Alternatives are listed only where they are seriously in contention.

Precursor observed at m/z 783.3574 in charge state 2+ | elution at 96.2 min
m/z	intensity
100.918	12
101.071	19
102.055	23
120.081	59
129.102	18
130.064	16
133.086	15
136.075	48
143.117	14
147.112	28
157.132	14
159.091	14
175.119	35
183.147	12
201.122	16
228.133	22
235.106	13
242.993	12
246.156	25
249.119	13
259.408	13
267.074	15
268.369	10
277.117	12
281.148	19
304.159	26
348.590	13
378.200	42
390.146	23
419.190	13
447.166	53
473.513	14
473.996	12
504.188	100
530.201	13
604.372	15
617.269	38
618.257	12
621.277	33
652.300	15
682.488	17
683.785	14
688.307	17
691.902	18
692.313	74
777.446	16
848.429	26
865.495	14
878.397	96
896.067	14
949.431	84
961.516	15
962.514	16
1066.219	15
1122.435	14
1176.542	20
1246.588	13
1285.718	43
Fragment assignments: 102.055 is imm E | 120.081 is imm F | 159.091 is imm W | 175.119 is y1 | 228.133 is int GGL | 304.159 is y2 | 390.146 is b3 | 419.190 is y3 | 447.166 is b4 | 504.188 is b5 | 617.269 is b6 | 621.277 is y5 | 688.307 is b7 | 692.313 is y6 | 878.397 is y7 | 949.431 is y8 | 1176.542 is y11
Sequence: C[Pyro-carbamidomethyl]FVGGLAWATTDER, moderate
Measured neutral mass: 1564.700 Da

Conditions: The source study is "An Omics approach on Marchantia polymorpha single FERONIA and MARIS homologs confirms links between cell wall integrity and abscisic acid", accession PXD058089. Sampled organism(s): Marchantia polymorpha. The sample: run type: fraction series; material: thallus with rhizoids; pooled conditions: Tak-1, Tak-2, Mpfer-1, Mpmri-1; extract: strong cation exchange fractionation; fraction: SCX fraction 6. Enzymatic digestion was performed using trypsin. Spectra were acquired by HCD fragmentation; the instrument was Q Exactive Plus.